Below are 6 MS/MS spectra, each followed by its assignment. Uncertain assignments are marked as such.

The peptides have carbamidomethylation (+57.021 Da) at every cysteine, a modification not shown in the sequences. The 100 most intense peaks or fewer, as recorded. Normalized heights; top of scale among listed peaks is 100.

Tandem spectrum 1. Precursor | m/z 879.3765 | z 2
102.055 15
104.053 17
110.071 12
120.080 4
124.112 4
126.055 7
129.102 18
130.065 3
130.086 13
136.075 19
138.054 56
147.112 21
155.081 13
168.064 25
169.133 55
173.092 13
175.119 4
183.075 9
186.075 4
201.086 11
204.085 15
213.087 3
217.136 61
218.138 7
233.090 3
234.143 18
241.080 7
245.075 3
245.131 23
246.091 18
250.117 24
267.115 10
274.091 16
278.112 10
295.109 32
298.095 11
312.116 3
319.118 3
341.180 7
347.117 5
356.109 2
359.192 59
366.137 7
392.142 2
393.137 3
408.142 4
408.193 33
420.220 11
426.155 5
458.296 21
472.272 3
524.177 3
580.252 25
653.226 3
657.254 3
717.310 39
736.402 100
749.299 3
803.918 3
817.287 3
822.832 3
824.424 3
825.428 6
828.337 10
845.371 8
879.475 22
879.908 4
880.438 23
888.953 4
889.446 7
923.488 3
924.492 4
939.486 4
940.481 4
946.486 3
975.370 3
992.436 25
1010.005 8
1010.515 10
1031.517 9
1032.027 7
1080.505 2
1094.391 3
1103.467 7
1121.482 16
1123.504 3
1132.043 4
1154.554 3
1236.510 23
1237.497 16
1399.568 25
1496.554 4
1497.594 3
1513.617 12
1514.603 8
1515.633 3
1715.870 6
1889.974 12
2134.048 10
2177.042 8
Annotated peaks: {"102.055": "immonium E", "104.053": "immonium M", "110.071": "immonium H", "120.080": "immonium F", "129.102": "y1-H2O", "130.086": "y1-NH3", "136.075": "immonium Y", "147.112": "y1", "217.136": "a2", "218.138": "a2 iso1", "234.143": "y2", "245.131": "b2", "392.142": "int DEF", "393.137": "int NYD", "420.220": "y3", "426.155": "int QHC", "524.177": "int MNYD", "580.252": "y4", "717.310": "y5", "822.832": "y12++", "828.337": "y6-NH3", "845.371": "y6", "992.436": "y7", "1103.467": "y8-H2O", "1121.482": "y8", "1236.510": "y9", "1399.568": "y10", "1513.617": "y11"}
Putative IDs:
1. IMNYDEFQHCWSK [very strong]
Precursor mass error: +2.7 ppm
Intensity explained: 35%
Cleavages seen: 12 of 12
Species: Homo sapiens
Measured neutral mass: 1756.738 Da

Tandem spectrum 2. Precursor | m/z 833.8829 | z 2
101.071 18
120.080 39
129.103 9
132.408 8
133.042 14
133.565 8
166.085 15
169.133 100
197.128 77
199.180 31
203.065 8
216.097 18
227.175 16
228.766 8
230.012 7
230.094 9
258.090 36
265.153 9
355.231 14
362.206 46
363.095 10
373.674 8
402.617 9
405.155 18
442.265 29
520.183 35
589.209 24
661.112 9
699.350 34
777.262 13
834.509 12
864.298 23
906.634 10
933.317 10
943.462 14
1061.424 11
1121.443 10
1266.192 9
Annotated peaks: {"101.071": "immonium Q", "120.080": "immonium F", "133.042": "immonium C(cam)", "166.085": "y1", "199.180": "a2", "227.175": "b2", "265.153": "y2", "355.231": "b3", "362.206": "y3", "363.095": "int CDS", "405.155": "int CPF", "442.265": "b4", "520.183": "int PFCD", "699.350": "b6", "777.262": "int PCPFCD", "943.462": "b8"}
Putative IDs:
1. LLQSPCPFCDSPVF [very strong]
Precursor mass error: -1.1 ppm
Intensity explained: 46%
Cleavages seen: 8 of 13
Species: Homo sapiens
Measured neutral mass: 1665.751 Da

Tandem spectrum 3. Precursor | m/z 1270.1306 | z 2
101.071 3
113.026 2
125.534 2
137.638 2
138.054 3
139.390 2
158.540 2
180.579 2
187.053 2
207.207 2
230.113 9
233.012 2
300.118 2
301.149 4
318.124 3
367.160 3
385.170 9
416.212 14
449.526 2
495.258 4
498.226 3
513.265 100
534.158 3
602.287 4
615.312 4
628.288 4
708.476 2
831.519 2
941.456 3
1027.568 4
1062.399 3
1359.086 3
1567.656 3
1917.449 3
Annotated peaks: {"101.071": "immonium Q", "230.113": "b2", "301.149": "b3", "367.160": "int DPPG", "416.212": "y4", "495.258": "y5-H2O", "498.226": "b5-H2O", "513.265": "y5", "615.312": "b6", "628.288": "y6", "941.456": "y9"}
Putative IDs:
1. TQASQVQGLGSLEEAVEALDPPGDK [strong]
Precursor mass error: +0.7 ppm
Intensity explained: 69%
Cleavages seen: 7 of 24
Species: Homo sapiens
Measured neutral mass: 2538.247 Da

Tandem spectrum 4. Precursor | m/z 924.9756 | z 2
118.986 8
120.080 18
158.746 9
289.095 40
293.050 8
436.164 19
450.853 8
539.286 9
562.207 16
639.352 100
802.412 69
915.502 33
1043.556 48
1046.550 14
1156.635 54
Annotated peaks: {"915.502": "y7", "1043.556": "y8", "1156.635": "y9"}
Putative IDs:
1. QGWTYGIQQDVKNRR [weak]
Measured neutral mass: 1847.937 Da

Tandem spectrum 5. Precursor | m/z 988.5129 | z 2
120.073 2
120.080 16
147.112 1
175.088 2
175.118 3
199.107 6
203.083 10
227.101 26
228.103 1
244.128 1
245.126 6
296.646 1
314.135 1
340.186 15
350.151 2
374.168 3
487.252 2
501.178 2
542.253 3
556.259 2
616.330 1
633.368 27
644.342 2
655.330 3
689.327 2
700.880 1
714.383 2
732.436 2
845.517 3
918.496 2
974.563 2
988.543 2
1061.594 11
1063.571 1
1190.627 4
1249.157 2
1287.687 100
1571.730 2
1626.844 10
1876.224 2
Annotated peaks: {"120.080": "immonium F", "175.088": "a2", "175.118": "y1", "199.107": "int PE-CO", "203.083": "b2", "227.101": "int PE", "228.103": "int PE iso1", "245.126": "int FP", "340.186": "int PEL", "350.151": "b3", "374.168": "int FPE", "487.252": "int FPEL", "556.259": "int PESEL", "633.368": "y5", "644.342": "y11++", "689.327": "b6", "700.880": "y12++", "732.436": "y6", "845.517": "y7", "974.563": "y8", "1061.594": "y9", "1190.627": "y10", "1287.687": "y11", "1626.844": "y14"}
Putative IDs:
1. MAFPELPESELVPFLTR [very strong]
Precursor mass error: -0.6 ppm
Intensity explained: 90%
Cleavages seen: 11 of 16
Species: Homo sapiens
Measured neutral mass: 1975.011 Da

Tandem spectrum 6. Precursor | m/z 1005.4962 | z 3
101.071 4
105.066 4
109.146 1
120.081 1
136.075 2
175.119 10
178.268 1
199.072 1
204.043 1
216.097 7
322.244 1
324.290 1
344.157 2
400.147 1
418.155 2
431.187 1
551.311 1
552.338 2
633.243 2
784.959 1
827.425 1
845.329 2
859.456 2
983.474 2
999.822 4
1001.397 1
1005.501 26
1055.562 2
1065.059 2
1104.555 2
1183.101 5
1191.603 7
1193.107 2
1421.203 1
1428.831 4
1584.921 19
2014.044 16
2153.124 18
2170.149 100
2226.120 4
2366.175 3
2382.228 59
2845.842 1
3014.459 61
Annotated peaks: {"101.071": "immonium Q", "136.075": "immonium Y", "175.119": "y1", "199.072": "b2-NH3", "216.097": "b2", "344.157": "b3", "418.155": "int QSSD", "431.187": "b4", "552.338": "y10++", "633.243": "b6", "845.329": "b8", "999.822": "precursor-NH3+++", "1183.101": "y21-NH3++", "1191.603": "y21++", "1428.831": "y13", "1584.921": "y14", "2153.124": "y19-NH3", "2170.149": "y19", "2382.228": "y21", "3014.459": "precursor"}
Putative IDs:
1. SQQSSDPDPNCVDRPVEGYLAVAVVRR [strong]
Precursor mass error: -0.3 ppm
Intensity explained: 79%
Cleavages seen: 9 of 26
Species: Homo sapiens
Measured neutral mass: 3013.467 Da

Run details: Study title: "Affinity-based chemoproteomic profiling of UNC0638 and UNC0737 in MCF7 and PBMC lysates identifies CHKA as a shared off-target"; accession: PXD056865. Species: Homo sapiens. Digestion: trypsin. Mass spectrometer: Q Exactive. Note that fragments of known charge are reported as if singly charged.